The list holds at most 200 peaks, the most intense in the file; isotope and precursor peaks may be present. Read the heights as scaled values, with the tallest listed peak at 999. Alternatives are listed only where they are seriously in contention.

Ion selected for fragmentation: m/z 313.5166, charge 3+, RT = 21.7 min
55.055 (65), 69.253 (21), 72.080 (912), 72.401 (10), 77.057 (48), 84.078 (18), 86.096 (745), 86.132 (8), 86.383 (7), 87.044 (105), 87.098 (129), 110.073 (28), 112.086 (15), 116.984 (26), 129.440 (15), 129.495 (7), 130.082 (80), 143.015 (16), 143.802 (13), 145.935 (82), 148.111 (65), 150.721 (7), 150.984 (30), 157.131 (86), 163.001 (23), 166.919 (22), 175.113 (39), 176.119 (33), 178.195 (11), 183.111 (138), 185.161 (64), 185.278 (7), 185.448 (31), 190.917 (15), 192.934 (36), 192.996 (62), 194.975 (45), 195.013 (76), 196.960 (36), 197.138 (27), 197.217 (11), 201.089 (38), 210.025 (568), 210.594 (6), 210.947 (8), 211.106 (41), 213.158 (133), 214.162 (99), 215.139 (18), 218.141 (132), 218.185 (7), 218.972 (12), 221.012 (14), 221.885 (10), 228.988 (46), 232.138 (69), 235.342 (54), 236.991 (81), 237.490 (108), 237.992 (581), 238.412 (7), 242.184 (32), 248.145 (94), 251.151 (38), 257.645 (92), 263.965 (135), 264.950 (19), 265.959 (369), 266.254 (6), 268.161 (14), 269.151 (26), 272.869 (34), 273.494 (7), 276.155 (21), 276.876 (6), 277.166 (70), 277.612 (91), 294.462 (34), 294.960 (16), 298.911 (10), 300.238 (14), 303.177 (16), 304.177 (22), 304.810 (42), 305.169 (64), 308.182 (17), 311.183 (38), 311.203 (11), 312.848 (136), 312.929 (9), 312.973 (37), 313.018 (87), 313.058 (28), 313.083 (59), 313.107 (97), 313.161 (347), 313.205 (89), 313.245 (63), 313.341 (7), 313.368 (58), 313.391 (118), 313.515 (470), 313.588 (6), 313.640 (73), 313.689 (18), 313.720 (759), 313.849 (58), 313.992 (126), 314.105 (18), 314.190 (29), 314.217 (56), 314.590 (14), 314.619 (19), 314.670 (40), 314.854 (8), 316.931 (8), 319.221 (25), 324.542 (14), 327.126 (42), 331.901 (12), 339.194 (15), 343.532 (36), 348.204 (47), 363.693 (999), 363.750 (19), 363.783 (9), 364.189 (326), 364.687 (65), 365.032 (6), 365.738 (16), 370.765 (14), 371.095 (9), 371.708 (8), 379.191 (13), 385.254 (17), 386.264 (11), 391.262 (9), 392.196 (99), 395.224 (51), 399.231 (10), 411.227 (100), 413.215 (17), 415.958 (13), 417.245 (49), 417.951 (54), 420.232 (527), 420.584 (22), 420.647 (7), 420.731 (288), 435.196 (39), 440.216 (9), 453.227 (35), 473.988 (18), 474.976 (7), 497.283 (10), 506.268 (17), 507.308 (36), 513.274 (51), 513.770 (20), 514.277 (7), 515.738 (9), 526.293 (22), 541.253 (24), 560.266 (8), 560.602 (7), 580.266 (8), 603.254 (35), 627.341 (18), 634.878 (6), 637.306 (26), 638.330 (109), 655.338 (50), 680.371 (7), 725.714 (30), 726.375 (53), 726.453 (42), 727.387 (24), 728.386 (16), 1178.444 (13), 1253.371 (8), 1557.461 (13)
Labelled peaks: 363.693 = y6++ | 72.080 = Imm-V | 86.096 = Imm-L/I | 420.232 = y7++ | 313.515 = precursor+++ | 420.731 = y7++ isotope | 213.158 = b2 | 411.227 = y7-H2O++ | 185.161 = a2 | 726.375 = y6 | 395.224 = b4-H2O | 655.338 = y5 | 110.073 = Imm-H | 526.293 = y4 | 276.155 = y2 | 413.215 = y3
Match: VLAT[Formyl]LHEK (0.90)
Molecular formula: C42H71N11O13 | Mass error: +5.0 ppm | Share of listed intensity explained: 34% | Bonds covered: 6 of 7 | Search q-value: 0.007 | Protein match: glutathione transferase (L484_009075, W9QWQ9) | Location: 18-25

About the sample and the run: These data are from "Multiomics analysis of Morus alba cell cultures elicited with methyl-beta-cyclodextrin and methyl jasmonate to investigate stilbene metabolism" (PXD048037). The sample was taken from Morus alba. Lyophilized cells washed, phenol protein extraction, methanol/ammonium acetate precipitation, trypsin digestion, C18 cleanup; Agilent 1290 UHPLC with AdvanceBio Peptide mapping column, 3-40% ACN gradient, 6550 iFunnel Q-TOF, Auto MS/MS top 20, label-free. Sample details: material: suspension culture cells; extract: total protein, phenol extraction, tryptic digest; time: 24 h. The proteins were cleaved with trypsin. Data were collected with CID fragmentation on 6550 iFunnel Q-TOF LC/MS.